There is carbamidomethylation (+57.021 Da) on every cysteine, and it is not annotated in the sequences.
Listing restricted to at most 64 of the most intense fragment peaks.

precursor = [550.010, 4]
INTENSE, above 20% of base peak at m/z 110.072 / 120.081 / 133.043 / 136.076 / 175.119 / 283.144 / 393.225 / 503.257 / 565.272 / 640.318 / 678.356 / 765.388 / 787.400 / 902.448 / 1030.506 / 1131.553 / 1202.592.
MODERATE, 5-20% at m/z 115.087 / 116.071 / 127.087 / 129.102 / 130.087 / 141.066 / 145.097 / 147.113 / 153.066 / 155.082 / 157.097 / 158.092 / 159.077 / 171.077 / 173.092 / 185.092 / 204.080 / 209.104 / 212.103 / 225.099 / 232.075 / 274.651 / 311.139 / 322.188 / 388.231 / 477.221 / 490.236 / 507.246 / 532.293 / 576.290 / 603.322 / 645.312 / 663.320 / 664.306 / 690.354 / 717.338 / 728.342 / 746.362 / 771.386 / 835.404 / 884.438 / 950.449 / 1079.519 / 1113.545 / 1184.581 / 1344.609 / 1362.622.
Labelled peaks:
| m/z | ion |
|---|---|
| 175.12 | y1+ |
| 322.19 | y2+ |
| 393.23 | y3+ |
| 565.27 | y5+ |
| 678.36 | y6+ |
| 765.39 | y7+ |
| 902.45 | y8+ |
| 1030.51 | y10+ |
| 1131.55 | y11+ |
| 1202.59 | y12+ |
| 1362.62 | y13+ |
| 717.34 | y14++ |
| 155.08 | b2+ |
| 477.22 | b5+ |
| 576.29 | b6+ |
| 663.32 | b7+ |
| 835.40 | b9+ |
| 158.09 | y1-NH3+ |
| 490.24 | y4-H2O+ |
| 884.44 | y8-H2O+ |
| 507.25 | y10-NH3++ |
| 1113.55 | y11-H2O+ |
| 1184.58 | y12-H2O+ |
| 1344.61 | y13-H2O+ |
| 645.31 | b7-H2O+ |
| 746.36 | b8-H2O+ |
| 127.09 | a2+ |
| 141.07 | int. TG-H2O |
| 145.10 | int. TA-CO |
| 159.08 | int. TG |
| 173.09 | int. TA |
| 204.08 | int. AC-CO |
| 209.10 | int. HA |
| 212.10 | int. PN |
| 225.10 | int. HS |
| 232.08 | int. AC |
| 110.07 | imm. H |
| 120.08 | imm. F |
| 133.04 | imm. C(cam) |
Likeliest peptide: GPNHAVSTACATGAHSIGDAFR
Probability: 99%
Modifications: only the fixed ones | Backbone bonds with an ion: 16 of 21 | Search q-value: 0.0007 | Measured neutral mass: 2196.011 Da

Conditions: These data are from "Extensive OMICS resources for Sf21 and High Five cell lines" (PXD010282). The study covers Spodoptera frugiperda and Trichoplusia ni. The sample: strain: Sf21; material: cells; extract: tryptic peptides, high pH reversed-phase prefractionated; method: MaxQuant Andromeda peak list, HCD FTMS. Proteolysis was carried out with trypsin. The software merged each recognised isotope cluster into one peak at charge 1.